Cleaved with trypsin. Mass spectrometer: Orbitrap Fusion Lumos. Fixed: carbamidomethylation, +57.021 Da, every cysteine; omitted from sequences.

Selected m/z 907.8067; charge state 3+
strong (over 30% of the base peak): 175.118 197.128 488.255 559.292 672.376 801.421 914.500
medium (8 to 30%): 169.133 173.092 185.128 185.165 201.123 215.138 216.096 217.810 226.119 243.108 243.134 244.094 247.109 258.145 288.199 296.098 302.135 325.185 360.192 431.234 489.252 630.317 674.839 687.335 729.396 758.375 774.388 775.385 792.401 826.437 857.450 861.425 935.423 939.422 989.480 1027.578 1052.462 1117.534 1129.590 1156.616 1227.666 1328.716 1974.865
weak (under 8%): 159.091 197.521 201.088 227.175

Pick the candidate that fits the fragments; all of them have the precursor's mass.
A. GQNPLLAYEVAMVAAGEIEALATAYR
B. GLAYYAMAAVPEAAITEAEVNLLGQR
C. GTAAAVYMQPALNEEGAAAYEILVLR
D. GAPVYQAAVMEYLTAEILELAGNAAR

GAPVYQAAVMEYLTAEILELAGNAAR, choice D.

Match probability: 0.99
Identified fragments:
ion	m/z
y1	175.12
y4	431.23
y6	559.29
y7	672.38
y8	801.42
y9	914.50
y10	1027.58
y11	1156.62
y12	1227.67
y13	1328.72
b3	226.12
b4	325.19
b5	488.26
b7	687.34
b8	758.38
b9	857.45
b11	1117.53
internal PV-CO	169.13
internal TA	173.09
internal LA	185.13
internal PV	197.13
internal AE	201.09
internal LT	215.14
internal IL	227.18
internal AGN	243.11
internal EI	243.13
internal TAE	302.14
internal PVY	360.19